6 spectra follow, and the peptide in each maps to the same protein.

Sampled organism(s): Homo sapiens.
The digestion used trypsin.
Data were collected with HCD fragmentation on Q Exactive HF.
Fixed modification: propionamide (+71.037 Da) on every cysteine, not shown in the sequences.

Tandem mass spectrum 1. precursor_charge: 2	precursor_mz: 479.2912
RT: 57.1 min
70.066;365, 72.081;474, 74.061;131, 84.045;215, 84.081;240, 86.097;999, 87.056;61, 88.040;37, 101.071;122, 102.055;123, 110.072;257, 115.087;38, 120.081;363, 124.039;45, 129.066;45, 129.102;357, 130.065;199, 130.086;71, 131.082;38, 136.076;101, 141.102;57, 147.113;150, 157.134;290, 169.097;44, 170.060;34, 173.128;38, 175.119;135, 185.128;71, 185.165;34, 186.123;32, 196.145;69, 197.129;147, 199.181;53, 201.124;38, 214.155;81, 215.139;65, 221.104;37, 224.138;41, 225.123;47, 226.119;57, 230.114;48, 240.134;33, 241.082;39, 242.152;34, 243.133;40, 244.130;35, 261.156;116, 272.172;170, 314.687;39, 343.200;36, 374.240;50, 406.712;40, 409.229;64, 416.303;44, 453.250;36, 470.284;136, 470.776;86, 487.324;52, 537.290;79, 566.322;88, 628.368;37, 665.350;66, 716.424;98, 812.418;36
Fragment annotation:
147.113 → y1
261.156 → y2
374.240 → y3
487.324 → y4
716.424 → y6
242.152 → b2
343.200 → b3
129.102 → y1-18
130.086 → y1-17
244.130 → y2-17
224.138 → b2-18
225.123 → b2-17
453.250 → b4-18
101.071 → a1
214.155 → a2
470.284 → precursor-18^2
470.776 → precursor-17^2
74.061 → imm(T)
84.045 → imm(Q-17)
84.081 → imm(K-17)
86.097 → imm(L/I)
87.056 → imm(N)
What it could be:
- QLTQLINK	0.99

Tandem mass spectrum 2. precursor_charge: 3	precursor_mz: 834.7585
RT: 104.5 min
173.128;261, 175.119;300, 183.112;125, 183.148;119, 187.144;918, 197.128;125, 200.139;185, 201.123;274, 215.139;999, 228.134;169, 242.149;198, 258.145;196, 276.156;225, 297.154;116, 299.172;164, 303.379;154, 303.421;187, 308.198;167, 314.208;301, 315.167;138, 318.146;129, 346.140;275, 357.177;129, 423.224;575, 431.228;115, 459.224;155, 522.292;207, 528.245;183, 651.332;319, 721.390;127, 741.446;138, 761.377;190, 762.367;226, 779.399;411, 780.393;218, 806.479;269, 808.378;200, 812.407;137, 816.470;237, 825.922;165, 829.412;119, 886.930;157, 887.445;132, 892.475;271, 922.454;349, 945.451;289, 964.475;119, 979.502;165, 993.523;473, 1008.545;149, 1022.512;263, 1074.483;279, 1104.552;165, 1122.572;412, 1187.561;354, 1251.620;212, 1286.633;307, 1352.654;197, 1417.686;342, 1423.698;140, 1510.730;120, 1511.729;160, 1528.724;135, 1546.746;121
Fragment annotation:
276.156 → y2
808.378 → y6
945.451 → y7
1074.483 → y8
1187.561 → y9
1286.633 → y10
1417.686 → y11
886.930 → y14^2
922.454 → y15^2
1022.512 → y17^2
346.140 → b3
459.224 → b4
258.145 → y2-18
1528.724 → y12-17
528.245 → b5-18
318.146 → a3
431.228 → a4
1251.620 → precursor^2
299.172 → LAN internal
314.208 → LSL internal
What it could be:
- (pyro)-QYALSLANLQMVLEHFQQEEK	0.90

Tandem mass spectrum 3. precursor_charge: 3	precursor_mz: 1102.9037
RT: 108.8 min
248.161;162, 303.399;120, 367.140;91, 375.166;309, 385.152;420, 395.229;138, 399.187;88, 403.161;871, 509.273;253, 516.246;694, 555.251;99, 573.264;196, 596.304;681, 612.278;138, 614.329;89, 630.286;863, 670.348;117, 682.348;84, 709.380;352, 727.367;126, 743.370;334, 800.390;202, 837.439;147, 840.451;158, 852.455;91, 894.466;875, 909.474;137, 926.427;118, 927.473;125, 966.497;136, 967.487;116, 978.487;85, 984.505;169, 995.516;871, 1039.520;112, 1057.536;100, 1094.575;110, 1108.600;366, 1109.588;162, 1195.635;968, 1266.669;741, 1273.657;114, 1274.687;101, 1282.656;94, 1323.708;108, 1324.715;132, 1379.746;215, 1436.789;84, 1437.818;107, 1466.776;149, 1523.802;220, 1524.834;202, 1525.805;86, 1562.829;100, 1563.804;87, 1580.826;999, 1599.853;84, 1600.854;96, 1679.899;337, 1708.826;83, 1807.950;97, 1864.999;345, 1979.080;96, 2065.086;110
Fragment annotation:
248.161 → y2
395.229 → y3
509.273 → y4
596.304 → y5
709.380 → y6
837.439 → y7
894.466 → y8
995.516 → y9
1108.600 → y10
1195.635 → y11
1266.669 → y12
1379.746 → y13
1466.776 → y14
1523.802 → y15
1580.826 → y16
1679.899 → y17
840.451 → y17^2
1807.950 → y18
1864.999 → y19
2065.086 → y21
1282.656 → y27^2
403.161 → b3
516.246 → b4
573.264 → b5
630.286 → b6
743.370 → b7
800.390 → b8
1057.536 → b11
978.487 → y9-17
1562.829 → y16-18
1563.804 → y16-17
1273.657 → y27-18^2
385.152 → b3-18
555.251 → b5-18
612.278 → b6-18
926.427 → b10-18
1039.520 → b11-18
375.166 → a3
What it could be:
- (ac)-SSWLGGLGSGLGQSLGQVGGSLASLTGQISNFTK	0.99

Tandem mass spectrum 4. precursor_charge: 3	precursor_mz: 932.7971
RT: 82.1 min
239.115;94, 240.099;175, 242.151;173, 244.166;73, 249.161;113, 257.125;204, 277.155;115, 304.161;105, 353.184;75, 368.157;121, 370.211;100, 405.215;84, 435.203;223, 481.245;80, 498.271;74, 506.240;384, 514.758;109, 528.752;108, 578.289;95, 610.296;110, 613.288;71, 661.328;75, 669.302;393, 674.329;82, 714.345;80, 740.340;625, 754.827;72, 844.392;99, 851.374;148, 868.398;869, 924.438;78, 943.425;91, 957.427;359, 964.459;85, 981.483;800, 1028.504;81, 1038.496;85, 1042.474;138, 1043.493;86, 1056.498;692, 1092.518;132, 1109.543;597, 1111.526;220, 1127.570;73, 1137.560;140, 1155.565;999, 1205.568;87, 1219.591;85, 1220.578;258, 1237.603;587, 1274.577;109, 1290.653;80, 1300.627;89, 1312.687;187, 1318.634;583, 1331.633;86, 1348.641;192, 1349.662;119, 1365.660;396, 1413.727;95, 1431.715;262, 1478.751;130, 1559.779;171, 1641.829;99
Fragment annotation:
304.161 → y2
435.203 → y3
506.240 → y4
669.302 → y5
740.340 → y6
868.398 → y7
981.483 → y8
1109.543 → y9
1237.603 → y10
1365.660 → y11
1478.751 → y12
613.288 → b6
714.345 → b7
957.427 → b9
1056.498 → b10
528.752 → b10^2
1155.565 → b11
578.289 → b11^2
1318.634 → b12
1431.715 → b13
1559.779 → b14
851.374 → y7-17
964.459 → y8-17
1092.518 → y9-17
1219.591 → y10-18
1220.578 → y10-17
610.296 → y10-18^2
1348.641 → y11-17
674.329 → y11-18^2
1038.496 → b10-18
1137.560 → b11-18
1300.627 → b12-18
1028.504 → a10
1127.570 → a11
239.115 → HT internal
242.151 → LQ internal
249.161 → YL-28 internal
257.125 → QQ internal
277.155 → YL internal
370.211 → LQQ internal
405.215 → YLQ internal
498.271 → LQQQ internal
What it could be:
- ISSTSHTQDVVYLQQQLQAYAMER	0.99

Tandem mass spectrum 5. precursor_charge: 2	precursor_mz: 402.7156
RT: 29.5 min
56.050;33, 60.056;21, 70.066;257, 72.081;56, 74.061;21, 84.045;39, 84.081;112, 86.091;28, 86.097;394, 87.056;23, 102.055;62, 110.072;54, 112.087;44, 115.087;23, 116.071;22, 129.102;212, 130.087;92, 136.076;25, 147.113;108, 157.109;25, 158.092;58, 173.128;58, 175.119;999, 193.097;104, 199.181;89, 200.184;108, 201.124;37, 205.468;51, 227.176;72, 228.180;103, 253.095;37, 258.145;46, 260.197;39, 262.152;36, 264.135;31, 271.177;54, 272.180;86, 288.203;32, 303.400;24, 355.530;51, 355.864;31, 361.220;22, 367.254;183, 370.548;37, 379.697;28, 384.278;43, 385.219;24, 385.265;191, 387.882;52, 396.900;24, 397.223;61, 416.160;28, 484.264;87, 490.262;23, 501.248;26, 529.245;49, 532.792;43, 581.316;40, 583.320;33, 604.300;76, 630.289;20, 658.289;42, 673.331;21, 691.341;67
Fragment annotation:
175.119 → y1
262.152 → y2
361.220 → y3
490.262 → y4
604.300 → y5
691.341 → y6
201.124 → b2
157.109 → y1-18
158.092 → y1-17
673.331 → y6-18
173.128 → a2
72.081 → imm(V)
84.045 → imm(E-18)
86.097 → imm(L/I)
87.056 → imm(N)
102.055 → imm(E)
112.087 → imm(R-17)
What it could be:
- LSNEVSR	0.99

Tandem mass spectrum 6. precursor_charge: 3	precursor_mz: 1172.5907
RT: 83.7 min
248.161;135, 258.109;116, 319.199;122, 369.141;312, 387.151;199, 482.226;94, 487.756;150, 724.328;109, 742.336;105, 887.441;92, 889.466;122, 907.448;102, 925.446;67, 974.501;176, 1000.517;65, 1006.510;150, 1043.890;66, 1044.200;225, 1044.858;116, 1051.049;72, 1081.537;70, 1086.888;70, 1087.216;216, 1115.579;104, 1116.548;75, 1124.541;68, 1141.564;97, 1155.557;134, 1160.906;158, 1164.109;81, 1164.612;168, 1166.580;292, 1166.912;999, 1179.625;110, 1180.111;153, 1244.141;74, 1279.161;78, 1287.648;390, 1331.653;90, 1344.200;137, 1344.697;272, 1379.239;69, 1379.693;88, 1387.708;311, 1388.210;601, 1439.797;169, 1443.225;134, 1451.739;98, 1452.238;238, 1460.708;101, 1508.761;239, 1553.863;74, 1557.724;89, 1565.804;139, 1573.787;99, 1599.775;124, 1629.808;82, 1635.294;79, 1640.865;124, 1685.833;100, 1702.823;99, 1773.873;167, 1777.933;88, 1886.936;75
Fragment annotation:
248.161 → y2
319.199 → y3
974.501 → y8
487.756 → y8^2
1331.653 → y11
1460.708 → y12
1573.787 → y13
1702.823 → y14
1773.873 → y15
887.441 → y15^2
1886.936 → y16
1000.517 → y17^2
1051.049 → y18^2
1115.579 → y19^2
1179.625 → y20^2
1244.141 → y21^2
1287.648 → y22^2
1344.200 → y23^2
1387.708 → y24^2
1451.739 → y25^2
1508.761 → y26^2
1086.888 → y28^3
258.109 → b2
387.151 → b3
742.336 → b6
1629.808 → b14
907.448 → b16^2
1443.225 → y25-17^2
369.141 → b3-18
482.226 → b4-18
724.328 → b6-18
1166.580 → precursor-18^3
1166.912 → precursor-17^3
1087.216 → y28^3+i
1344.697 → y23^2+i
1388.210 → y24^2+i
1452.238 → y25^2+i
What it could be:
- EQELNQSISEKETLIAEIEELDRQNQEATK	0.99

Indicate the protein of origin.
Thyroid receptor-interacting protein 11 (TRIP11, Q15643).